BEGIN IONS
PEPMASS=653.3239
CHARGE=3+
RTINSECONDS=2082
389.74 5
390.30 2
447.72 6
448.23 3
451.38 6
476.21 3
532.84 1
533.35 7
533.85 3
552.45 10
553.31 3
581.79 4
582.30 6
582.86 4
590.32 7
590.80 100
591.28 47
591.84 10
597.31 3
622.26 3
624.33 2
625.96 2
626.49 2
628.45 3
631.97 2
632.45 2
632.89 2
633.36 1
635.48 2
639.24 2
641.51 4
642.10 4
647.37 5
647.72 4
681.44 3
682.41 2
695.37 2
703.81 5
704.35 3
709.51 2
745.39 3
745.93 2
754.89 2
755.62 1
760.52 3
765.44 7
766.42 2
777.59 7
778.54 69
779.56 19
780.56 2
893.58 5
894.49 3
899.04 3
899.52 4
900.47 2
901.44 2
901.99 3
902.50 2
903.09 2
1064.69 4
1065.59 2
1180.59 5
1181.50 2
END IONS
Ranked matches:
1. [TMTpro]-YC[Carbamidomethyl]HEGNDPETK[TMTpro], probability 99%
PTMs: a TMTpro tag on the N-terminus, carbamidomethylation on C2 and a TMTpro tag on K11 | Elemental formula: C71[13C]14H130N18[15N]4O28S | Calculated mass: 1956.9497 Da | Precursor error: +0.1 ppm | Cleavages seen: 8 of 10 | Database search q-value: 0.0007 | Protein's organism: Macaca mulatta | Specificity: one end was not made by the enzyme | Order not fixed by the main ion series: Y1-C2, G5-N6
Peak labels: 451.38 = y1 | 552.45 = y2 | 681.44 = y3 | 778.54 = y4 | 893.58 = y5 | 1064.69 = y7 | 628.45 = b2 | 765.44 = b3 | 1065.59 = b6 | 1180.59 = b7 | 590.80 = b7²⁺ | 760.52 = y4-H2O | 553.31 = y2 M+1 | 682.41 = y3 M+1 | 766.42 = b3 M+1 | 779.56 = y4 M+1 | 1181.50 = b7 M+1

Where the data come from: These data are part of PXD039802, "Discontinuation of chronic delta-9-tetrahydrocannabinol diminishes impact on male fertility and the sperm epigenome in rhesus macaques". The sample comes from Macaca mulatta. Seminal fluid proteins digested on S-Trap micro with trypsin, labelled with TMTpro 18-plex in two plexes with pooled references; 2D reversed-phase fractionation (20 fractions), 140-min LC, Orbitrap Fusion SPS-MS3. Recorded for this sample: run type: fraction series; material: seminal fluid; mixed conditions: pre-THC, moderate THC, heavy THC and post-discontinuation samples plus pooled reference. Digestion enzyme: trypsin. MS used: Orbitrap Fusion. MS2 resolution: low (0.5 m/z tolerance).